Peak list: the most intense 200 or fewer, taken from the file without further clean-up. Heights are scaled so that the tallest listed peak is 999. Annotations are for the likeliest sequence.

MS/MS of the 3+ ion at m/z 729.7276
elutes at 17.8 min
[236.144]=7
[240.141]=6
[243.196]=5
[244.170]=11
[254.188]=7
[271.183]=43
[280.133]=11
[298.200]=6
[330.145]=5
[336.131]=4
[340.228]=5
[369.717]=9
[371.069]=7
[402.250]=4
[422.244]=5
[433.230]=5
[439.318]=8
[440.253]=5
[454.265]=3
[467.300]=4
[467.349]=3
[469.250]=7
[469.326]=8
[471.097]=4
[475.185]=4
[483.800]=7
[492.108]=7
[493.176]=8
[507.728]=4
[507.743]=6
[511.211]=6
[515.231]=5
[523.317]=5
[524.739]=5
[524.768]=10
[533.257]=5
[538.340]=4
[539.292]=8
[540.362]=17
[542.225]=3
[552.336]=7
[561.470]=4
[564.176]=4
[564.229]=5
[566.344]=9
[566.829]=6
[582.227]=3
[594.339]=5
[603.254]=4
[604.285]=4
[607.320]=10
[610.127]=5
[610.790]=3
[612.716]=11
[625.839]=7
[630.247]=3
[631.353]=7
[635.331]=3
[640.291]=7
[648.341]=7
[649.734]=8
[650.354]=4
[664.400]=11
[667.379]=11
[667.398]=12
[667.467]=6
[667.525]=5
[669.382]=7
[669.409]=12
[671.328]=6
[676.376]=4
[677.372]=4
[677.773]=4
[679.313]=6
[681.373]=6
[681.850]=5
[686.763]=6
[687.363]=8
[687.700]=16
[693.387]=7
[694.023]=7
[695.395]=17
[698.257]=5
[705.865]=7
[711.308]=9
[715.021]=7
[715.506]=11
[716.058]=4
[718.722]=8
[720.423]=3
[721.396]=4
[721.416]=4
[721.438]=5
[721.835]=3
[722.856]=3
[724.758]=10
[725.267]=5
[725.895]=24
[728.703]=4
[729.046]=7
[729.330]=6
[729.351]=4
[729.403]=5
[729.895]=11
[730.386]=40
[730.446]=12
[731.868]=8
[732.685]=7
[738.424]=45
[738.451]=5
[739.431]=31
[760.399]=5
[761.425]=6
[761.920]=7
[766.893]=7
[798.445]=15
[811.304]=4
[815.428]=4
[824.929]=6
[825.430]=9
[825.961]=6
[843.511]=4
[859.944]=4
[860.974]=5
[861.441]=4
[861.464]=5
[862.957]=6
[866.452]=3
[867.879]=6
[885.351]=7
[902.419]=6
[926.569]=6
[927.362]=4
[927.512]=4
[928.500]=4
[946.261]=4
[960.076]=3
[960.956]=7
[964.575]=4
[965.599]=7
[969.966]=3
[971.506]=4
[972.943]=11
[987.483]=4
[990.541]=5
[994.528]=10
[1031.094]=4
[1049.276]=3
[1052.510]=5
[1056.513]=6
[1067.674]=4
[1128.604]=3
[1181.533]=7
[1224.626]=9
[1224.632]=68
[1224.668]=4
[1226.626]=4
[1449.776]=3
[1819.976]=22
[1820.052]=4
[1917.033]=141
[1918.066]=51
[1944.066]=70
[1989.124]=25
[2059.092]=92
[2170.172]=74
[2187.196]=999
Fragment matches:
mz,ion
244.170,y_2
271.183,b_3
369.717,b_8^2+
467.300,b_5
469.326,y_4
538.340,b_6
540.362,y_5
566.344,b_12^2+
650.354,b_7-NH3
667.379,b_7
669.409,y_6
695.395,b_14^2+
720.423,b_8-H2O
721.396,b_8-NH3
738.424,b_8
739.431,b_8 isotope
798.445,y_7
815.428,b_16-H2O^2+
825.430,y_15^2+
859.944,b_17^2+
994.528,y_19^2+
1224.632,y_11
1449.776,y_13
1819.976,y_17
1917.033,y_18
1944.066,b_19
2059.092,y_20
2187.196,parent
Possible peptides:
1. KAAPVAEAPKPAEEEEAPKPK 90%
Molecular formula: C97H159N25O32 | Monoisotopic mass: 2186.1583 Da | Error: +1.2 ppm | Matched intensity: 63% | Backbone bonds with an ion: 15 of 20 | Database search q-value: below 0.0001

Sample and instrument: The specimen is from Arabidopsis thaliana. Recorded for this sample: material: seedlings; time: 10 days; extract: anti-GFP immunoprecipitation. Digestion of the proteins employed trypsin. The instrument was timsTOF Pro, and the fragmentation method was CID.